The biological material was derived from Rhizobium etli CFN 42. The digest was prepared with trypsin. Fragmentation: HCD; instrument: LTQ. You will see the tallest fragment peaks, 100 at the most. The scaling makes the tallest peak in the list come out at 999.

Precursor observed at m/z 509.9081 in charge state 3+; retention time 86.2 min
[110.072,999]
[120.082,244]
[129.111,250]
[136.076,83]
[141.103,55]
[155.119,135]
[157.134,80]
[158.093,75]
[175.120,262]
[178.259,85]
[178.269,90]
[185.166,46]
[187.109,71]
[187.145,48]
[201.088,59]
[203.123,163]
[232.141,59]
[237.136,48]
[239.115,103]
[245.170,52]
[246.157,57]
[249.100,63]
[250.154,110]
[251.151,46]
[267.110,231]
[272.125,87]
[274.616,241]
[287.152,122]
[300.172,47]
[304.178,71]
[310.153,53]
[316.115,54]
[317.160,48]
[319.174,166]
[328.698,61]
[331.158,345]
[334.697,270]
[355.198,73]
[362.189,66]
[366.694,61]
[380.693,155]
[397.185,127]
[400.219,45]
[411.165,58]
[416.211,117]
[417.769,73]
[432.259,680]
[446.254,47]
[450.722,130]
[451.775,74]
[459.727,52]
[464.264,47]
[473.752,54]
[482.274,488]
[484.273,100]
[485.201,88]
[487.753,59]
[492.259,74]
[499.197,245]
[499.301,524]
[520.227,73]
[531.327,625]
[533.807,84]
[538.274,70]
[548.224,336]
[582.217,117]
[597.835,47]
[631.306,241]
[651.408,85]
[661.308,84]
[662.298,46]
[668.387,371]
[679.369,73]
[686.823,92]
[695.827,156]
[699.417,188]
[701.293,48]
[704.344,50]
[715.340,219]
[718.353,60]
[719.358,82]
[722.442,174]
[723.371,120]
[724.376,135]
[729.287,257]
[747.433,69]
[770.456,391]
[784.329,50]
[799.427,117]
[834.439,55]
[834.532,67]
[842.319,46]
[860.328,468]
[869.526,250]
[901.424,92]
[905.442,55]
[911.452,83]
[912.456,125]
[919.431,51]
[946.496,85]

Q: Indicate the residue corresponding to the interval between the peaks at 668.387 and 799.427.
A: The distance between the peaks is 131.040, which fits the residue mass of methionine (M), 131.040.

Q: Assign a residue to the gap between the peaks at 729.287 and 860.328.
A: Measured gap 131.041 versus residue mass 131.040: a match to methionine (M).

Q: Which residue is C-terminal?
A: R, arginine.

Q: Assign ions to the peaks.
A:
- 175.120: y1+
- 232.141: y2+
- 319.174: y3+
- 432.259: y4+
- 531.327: y5+
- 668.387: y6+
- 334.697: y6++
- 799.427: y7+
- 400.219: y7++
- 946.496: y8+
- 473.752: y8++
- 538.274: y9++
- 631.306: y11++
- 695.827: y12++
- 267.110: b2+
- 582.217: b5+
- 729.287: b6+
- 860.328: b7+
- 499.197: b8++
- 158.093: y1-NH3+
- 686.823: y12-H2O++
- 249.100: b2-H2O+
- 842.319: b7-H2O+
- 239.115: a2+
- 701.293: a6+
- 237.136: internal-HV
- 316.115: internal-EGE
- 110.072: imm. H
- 120.082: imm. F

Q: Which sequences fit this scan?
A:
* HEGEEFMHVLSGR (very strong)